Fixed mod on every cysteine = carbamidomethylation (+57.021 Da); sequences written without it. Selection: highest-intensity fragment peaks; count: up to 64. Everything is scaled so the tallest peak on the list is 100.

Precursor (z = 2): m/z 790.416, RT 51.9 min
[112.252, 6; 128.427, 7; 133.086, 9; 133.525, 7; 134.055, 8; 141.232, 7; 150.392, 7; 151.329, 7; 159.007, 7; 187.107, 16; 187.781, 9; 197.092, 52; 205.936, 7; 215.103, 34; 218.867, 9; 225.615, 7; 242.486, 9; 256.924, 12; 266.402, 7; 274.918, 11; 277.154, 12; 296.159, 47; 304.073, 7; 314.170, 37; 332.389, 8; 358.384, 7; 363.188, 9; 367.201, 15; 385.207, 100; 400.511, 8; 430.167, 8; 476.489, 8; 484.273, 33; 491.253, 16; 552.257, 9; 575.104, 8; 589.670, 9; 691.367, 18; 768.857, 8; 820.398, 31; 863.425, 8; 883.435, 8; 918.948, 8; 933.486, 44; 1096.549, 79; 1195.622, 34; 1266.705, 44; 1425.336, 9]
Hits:
* [Acetyl]-ATVAVYLESLQDTK, probability 99%
Mods: acetylation on the N-terminus; Molecular formula: C70H114N16O25; Intensity explained: 66%; Neutral mass: 1578.817 Da
Ions assigned:
  385.207 b(4)
  1096.549 y(9)
  197.092 b(2)-H2O
  296.159 b(3)-H2O
  933.486 y(8)
  314.170 b(3)
  1195.622 y(10)
  215.103 b(2)
  484.273 b(5)
  820.398 y(7)
  691.367 y(6)
  187.107 a(2)
  491.253 y(4)
  367.201 b(4)-H2O
  277.154 internal-YL
  363.188 y(3)

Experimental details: The sample was sourced from Homo sapiens. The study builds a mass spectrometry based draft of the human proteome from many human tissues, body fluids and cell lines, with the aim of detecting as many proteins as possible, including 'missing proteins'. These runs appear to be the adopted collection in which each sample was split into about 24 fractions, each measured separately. The protease used was trypsin. Fragmentation mode: HCD.